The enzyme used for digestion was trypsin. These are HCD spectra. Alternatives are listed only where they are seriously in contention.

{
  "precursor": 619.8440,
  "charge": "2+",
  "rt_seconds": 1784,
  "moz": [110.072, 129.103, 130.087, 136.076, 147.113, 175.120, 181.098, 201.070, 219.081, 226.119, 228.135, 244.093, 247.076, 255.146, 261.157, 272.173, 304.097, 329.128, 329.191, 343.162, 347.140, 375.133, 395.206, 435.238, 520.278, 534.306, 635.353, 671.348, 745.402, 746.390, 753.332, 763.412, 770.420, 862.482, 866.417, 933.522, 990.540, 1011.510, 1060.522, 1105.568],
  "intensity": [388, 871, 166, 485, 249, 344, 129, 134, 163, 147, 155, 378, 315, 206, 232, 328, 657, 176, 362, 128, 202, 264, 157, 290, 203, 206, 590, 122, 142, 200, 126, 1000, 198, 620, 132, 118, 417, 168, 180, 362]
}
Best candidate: KVTINYPFEK, probable
Formula: C59H91N13O16
Monoisotopic mass: 1237.6707 Da
Intensity explained: 18%
Bond coverage: 3 of 9
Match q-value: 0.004
Neutral mass: 1237.673 Da
Fragment assignments: 129.10: y(1)-H2O, 130.09: y(1)-NH3, 136.08: immonium Y, 147.11: y(1), 520.28: y(4), 1011.51: y(8)